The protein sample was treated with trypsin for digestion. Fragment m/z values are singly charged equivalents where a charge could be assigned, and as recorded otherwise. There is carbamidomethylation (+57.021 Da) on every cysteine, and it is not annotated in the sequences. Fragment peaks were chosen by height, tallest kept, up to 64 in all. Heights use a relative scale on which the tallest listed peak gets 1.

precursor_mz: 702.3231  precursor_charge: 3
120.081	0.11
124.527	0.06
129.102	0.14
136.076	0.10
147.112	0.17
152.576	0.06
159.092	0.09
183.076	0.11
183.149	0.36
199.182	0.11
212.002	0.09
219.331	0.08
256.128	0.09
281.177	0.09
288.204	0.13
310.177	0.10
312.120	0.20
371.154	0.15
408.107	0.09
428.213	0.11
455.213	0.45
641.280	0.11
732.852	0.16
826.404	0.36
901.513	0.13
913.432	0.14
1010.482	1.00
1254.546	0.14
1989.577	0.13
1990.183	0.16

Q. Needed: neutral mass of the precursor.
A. (m/z − 1.00728) × 3 = 2103.947 Da.

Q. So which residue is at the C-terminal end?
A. Lysine, K.

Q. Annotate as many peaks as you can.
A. 129.102 y1-H2O+ | 136.076 Y immonium | 147.112 y1+ | 183.076 b2+ | 310.177 y2+ | 312.120 b3+ | 455.213 int. PLED | 641.280 b6+ | 732.852 y13++ | 826.404 y7+ | 913.432 y8+ | 1010.482 y9+ | 1254.546 y11+

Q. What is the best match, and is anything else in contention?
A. (pyro)-QAEIDTPLEDPSSSDQVYK
Conf.: 0.99

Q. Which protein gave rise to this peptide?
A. V-type proton ATPase subunit a (LOC118268468, A0A9R0F6C3, Spodoptera frugiperda), residues 215 to 233; the same sequence is also encoded elsewhere (other genes: 1).

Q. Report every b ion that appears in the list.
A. b2, b3 and b6.

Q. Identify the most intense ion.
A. It is y9+ at m/z 1010.482: the last 9 residues (PSSSDQVYK), charge 1+.